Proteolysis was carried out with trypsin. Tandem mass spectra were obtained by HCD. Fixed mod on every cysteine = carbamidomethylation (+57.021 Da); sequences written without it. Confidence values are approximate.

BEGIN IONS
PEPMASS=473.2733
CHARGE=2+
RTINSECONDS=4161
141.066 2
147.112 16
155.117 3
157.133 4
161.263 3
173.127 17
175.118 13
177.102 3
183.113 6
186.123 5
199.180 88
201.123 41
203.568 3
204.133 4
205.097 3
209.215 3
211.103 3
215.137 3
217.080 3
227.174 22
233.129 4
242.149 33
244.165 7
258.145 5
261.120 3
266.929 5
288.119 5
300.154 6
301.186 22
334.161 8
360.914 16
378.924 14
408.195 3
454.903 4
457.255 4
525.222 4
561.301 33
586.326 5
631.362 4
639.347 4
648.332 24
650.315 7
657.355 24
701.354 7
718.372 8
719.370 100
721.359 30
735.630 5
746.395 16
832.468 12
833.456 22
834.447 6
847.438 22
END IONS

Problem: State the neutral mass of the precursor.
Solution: The value is 944.532 Da, the product of (m/z − 1.00728) and 2.

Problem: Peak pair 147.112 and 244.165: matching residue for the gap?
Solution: A difference of 97.053 is observed; it matches proline (P), residue mass 97.053.

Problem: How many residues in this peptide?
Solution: It has 9 residues.

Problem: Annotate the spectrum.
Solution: 147.112 (y1); 244.165 (y2); 301.186 (y3); 561.301 (y5); 648.332 (y6); 719.370 (y7); 227.174 (b2); 701.354 (y7-H2O); 199.180 (a2); 233.129 (PY-CO internal); 261.120 (PY internal)

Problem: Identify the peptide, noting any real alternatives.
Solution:
#1 LLASPYGPK [very high, 99%]

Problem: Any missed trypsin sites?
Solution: No missed sites.

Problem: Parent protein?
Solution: S1 motif domain-containing protein (AZI85_03110, A0A150WKS4, Bdellovibrio bacteriovorus), residues 319 to 327; the same sequence is also encoded elsewhere (other genes: 2).